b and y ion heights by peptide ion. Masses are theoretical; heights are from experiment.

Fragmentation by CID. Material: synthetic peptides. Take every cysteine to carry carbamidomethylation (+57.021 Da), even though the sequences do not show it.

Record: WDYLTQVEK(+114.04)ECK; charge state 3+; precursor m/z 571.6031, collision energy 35
302.114 = 11 b2 | 307.143 = 11 y2 | 404.187 = 8 y5²⁺ | 436.186 = 8 y3 | 453.721 = 19 y6²⁺ | 465.177 = 5 b3 | 517.750 = 5 y7²⁺ | 578.261 = 2 b4
624.816 = 39 y9²⁺ | 639.312 = 3 b9²⁺ | 678.324 = 13 y4 | 679.309 = 6 b5 | 703.833 = 2 b10²⁺ | 706.348 = 100 y10²⁺ | 763.861 = 22 y11²⁺ | 783.848 = 7 b11²⁺
807.367 = 24 y5 | 906.436 = 13 y6 | 1034.494 = 1 y7 | 1035.478 = 1 b8 | 1135.541 = 1 y8

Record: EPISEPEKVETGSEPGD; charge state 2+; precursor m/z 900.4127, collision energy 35
288.119 = 70 y3 | 340.187 = 1 b3 | 417.162 = 65 y4 | 427.219 = 5 b4 | 504.194 = 10 y5 | 505.264 = 2 b9²⁺ | 509.738 = 3 y10²⁺ | 556.261 = 12 b5
561.215 = 15 y6 | 569.785 = 3 b10²⁺ | 574.259 = 2 y11²⁺ | 622.786 = 12 y12²⁺ | 653.314 = 3 b6 | 662.263 = 44 y7 | 687.307 = 2 y13²⁺ | 692.336 = 3 b13²⁺
730.823 = 12 y14²⁺ | 756.857 = 12 b14²⁺ | 782.357 = 5 b7 | 787.365 = 12 y15²⁺ | 791.305 = 25 y8 | 805.383 = 16 b15²⁺ | 833.894 = 14 b16²⁺ | 835.891 = 35 y16²⁺
890.374 = 8 y9 | 1009.520 = 9 b9 | 1018.469 = 9 y10 | 1138.563 = 22 b10 | 1147.511 = 4 y11 | 1239.610 = 22 b11 | 1244.564 = 100 y12 | 1296.632 = 4 b12
1373.607 = 9 y13 | 1383.664 = 38 b13 | 1460.639 = 12 y14 | 1512.706 = 73 b14

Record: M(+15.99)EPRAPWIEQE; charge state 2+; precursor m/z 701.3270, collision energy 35
276.119 = 9 y2 | 277.085 = 5 b2 | 301.142 = 2 b5²⁺ | 405.162 = 9 y3 | 442.708 = 3 b7²⁺ | 499.250 = 11 b8²⁺ | 514.762 = 3 y8²⁺ | 518.246 = 11 y4
530.239 = 8 b4 | 563.288 = 37 y9²⁺ | 601.276 = 100 b5 | 627.800 = 69 b10²⁺ | 801.378 = 23 y6 | 872.415 = 18 y7 | 884.408 = 33 b7 | 997.492 = 76 b8
1028.516 = 1 y8 | 1125.569 = 22 y9 | 1126.535 = 46 b9 | 1254.611 = 2 y10

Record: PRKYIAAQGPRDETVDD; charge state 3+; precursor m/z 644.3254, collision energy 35
249.072 = 8 y2 | 329.705 = 1 b5²⁺ | 400.742 = 2 b7²⁺ | 425.183 = 2 y7²⁺ | 449.188 = 1 y4 | 464.772 = 5 b8²⁺ | 473.709 = 6 y8²⁺ | 493.283 = 3 b9²⁺
502.220 = 3 y9²⁺ | 541.809 = 1 b10²⁺ | 566.249 = 2 y10²⁺ | 578.230 = 9 y5 | 601.768 = 3 y11²⁺ | 619.859 = 2 b11²⁺ | 677.373 = 4 b12²⁺ | 729.441 = 2 b6
741.894 = 4 b13²⁺ | 775.360 = 1 y14²⁺ | 792.418 = 21 b14²⁺ | 800.478 = 3 b7 | 841.952 = 100 b15²⁺ | 849.358 = 3 y7 | 899.466 = 25 b16²⁺ | 928.536 = 4 b8
946.411 = 10 y8 | 1003.433 = 4 y9

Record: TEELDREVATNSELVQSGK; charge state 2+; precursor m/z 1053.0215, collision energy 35
360.140 = 2 b3 | 419.225 = 19 y4 | 473.224 = 1 b4 | 518.293 = 23 y5 | 588.251 = 4 b5 | 616.828 = 2 y12²⁺ | 629.799 = 2 b11²⁺ | 631.377 = 27 y6
673.315 = 2 b12²⁺ | 737.836 = 2 b13²⁺ | 744.352 = 9 b6 | 759.400 = 87 y14²⁺ | 760.420 = 15 y7 | 794.378 = 5 b14²⁺ | 816.913 = 3 y15²⁺ | 843.913 = 4 b15²⁺
847.452 = 22 y8 | 873.395 = 57 b7 | 907.942 = 2 b16²⁺ | 937.976 = 60 y17²⁺ | 951.458 = 4 b17²⁺ | 961.495 = 18 y9 | 972.463 = 73 b8 | 979.969 = 1 b18²⁺
1002.498 = 2 y18²⁺ | 1043.500 = 68 b9 | 1062.543 = 14 y10 | 1133.580 = 51 y11 | 1144.548 = 26 b10 | 1232.648 = 13 y12 | 1258.591 = 29 b11 | 1345.623 = 10 b12
1361.691 = 8 y13 | 1474.666 = 54 b13 | 1517.792 = 9 y14 | 1587.750 = 46 b14 | 1632.819 = 1 y15 | 1686.818 = 100 b15 | 1814.877 = 39 b16 | 1901.909 = 9 b17
1958.930 = 4 b18

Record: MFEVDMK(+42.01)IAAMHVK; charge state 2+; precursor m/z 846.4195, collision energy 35
246.181 = 4 y2 | 279.116 = 9 b2 | 383.240 = 23 y3 | 385.223 = 1 y7²⁺ | 408.159 = 28 b3 | 462.204 = 2 b7²⁺ | 470.276 = 2 y8²⁺ | 507.227 = 8 b4
514.281 = 36 y4 | 518.746 = 3 b8²⁺ | 535.796 = 3 y9²⁺ | 554.264 = 2 b9²⁺ | 585.318 = 66 y5 | 589.783 = 4 b10²⁺ | 593.310 = 6 y10²⁺ | 622.254 = 18 b5
642.844 = 24 y11²⁺ | 655.303 = 5 b11²⁺ | 656.355 = 98 y6 | 707.365 = 44 y12²⁺ | 723.833 = 10 b12²⁺ | 753.295 = 13 b6 | 769.439 = 68 y7 | 773.367 = 7 b13²⁺
780.899 = 21 y13²⁺ | 923.400 = 21 b7 | 939.544 = 57 y8 | 1036.484 = 30 b8 | 1070.585 = 53 y9 | 1107.521 = 29 b9 | 1178.558 = 23 b10 | 1185.612 = 100 y10
1284.680 = 34 y11 | 1309.599 = 12 b11 | 1413.723 = 17 y12 | 1446.658 = 16 b12 | 1545.726 = 26 b13 | 1560.791 = 1 y13

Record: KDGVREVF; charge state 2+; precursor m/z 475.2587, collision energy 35
166.086 = 11 y1 | 244.129 = 9 b2 | 265.155 = 4 y2 | 343.185 = 5 b6²⁺ | 392.719 = 51 b7²⁺ | 550.298 = 7 y4 | 556.320 = 2 b5 | 649.367 = 2 y5
685.363 = 5 b6 | 706.388 = 51 y6 | 784.431 = 7 b7 | 821.415 = 100 y7